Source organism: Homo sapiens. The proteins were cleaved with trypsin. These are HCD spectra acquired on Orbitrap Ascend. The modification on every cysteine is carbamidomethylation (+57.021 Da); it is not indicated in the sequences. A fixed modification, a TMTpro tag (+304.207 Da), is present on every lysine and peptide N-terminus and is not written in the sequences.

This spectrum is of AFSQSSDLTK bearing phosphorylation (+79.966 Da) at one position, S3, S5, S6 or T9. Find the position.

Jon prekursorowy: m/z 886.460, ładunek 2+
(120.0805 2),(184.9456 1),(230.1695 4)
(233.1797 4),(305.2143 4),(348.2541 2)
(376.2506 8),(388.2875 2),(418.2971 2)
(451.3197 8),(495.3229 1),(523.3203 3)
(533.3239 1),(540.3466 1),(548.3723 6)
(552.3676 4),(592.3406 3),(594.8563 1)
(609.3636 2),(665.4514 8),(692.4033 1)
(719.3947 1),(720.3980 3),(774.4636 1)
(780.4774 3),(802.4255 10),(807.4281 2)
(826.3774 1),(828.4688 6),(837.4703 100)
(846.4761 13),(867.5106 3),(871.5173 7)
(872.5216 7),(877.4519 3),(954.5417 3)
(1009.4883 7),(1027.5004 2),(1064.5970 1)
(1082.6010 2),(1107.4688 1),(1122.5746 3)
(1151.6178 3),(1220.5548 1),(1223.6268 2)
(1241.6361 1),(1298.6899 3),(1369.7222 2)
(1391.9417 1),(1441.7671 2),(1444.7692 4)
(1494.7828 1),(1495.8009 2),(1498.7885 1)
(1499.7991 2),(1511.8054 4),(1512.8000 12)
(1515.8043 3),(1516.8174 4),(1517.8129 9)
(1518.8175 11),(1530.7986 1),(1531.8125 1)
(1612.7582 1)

On the basis of y6 at 954.5417 and y7 at 1082.6010, the site that fits is S3, not S5. Agreement with y5 at 867.5106, y6 at 954.5417 and y7 at 1082.6010 is found for S3 but not for S6. The modification must be on S3, not on T9, to fit y2 at 552.3676, y3 at 665.4514 and y5 at 867.5106. S3 is the modified position, so the peptide reads AFS[Phospho]QSSDLTK.

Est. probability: 0.99
Peaks accounted for: 451.3197 [y1], 552.3676 [y2], 665.4514 [y3], 780.4774 [y4], 867.5106 [y5], 954.5417 [y6], 1082.6010 [y7], 376.2506 [b1], 523.3203 [b2], 1107.4688 [b7], 1220.5548 [b8], 1064.5970 [y7-H2O], 1151.6178 [y8-H3PO4], 1298.6899 [y9-H3PO4], 592.3406 [b3-H3PO4], 720.3980 [b4-H3PO4], 807.4281 [b5-H3PO4], 1009.4883 [b7-H3PO4], 1122.5746 [b8-H3PO4], 1223.6268 [b9-H3PO4], 348.2541 [a1], 495.3229 [a2], 837.4703 [prec-H3PO4^2], 877.4519 [prec-H2O^2], 120.0805 [imm. F], 305.2143 [intact tag]